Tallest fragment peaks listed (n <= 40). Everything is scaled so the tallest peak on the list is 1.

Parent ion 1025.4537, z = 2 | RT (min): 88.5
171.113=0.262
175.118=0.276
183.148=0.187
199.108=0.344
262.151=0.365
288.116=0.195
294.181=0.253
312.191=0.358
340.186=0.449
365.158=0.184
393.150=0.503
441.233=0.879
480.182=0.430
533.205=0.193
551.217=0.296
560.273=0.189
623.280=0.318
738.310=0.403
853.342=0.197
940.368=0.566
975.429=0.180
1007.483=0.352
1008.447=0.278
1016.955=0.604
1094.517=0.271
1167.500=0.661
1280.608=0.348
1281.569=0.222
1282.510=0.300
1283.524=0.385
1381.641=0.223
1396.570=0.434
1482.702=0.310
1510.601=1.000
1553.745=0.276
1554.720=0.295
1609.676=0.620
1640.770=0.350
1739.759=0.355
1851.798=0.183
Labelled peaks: 175.118 [y1], 262.151 [y2], 623.280 [y5], 738.310 [y6], 853.342 [y7], 940.368 [y8], 1167.500 [y11], 1282.510 [y12], 1396.570 [y13], 1510.601 [y14], 1609.676 [y15], 1851.798 [y17], 199.108 [b2], 312.191 [b3], 441.233 [b4], 294.181 [b3-H2O], 171.113 [a2], 1016.955 [p-NH3^2], 340.186 [internal PLE], 1283.524 [y12 M+1]
ID: TPLEVNNDGGLSDDTMESR
Reliability: confident, 99%
Modified residues: none
Calculated monoisotopic mass: 2048.8957 Da
Precursor mass error: -1.4 ppm
Intensity explained: 61%
Measured neutral mass: 2048.893 Da

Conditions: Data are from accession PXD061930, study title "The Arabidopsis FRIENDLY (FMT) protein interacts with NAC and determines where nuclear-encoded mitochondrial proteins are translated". The sample derives from Arabidopsis thaliana. Recorded for this sample: material: seedlings; time: 8 days growth, 6 h biotin labelling; medium: liquid medium; extract: streptavidin-purified biotinylated proteins, on-bead trypsin digest. Enzyme used for proteolysis: trypsin. The peptides were measured on Q Exactive Plus.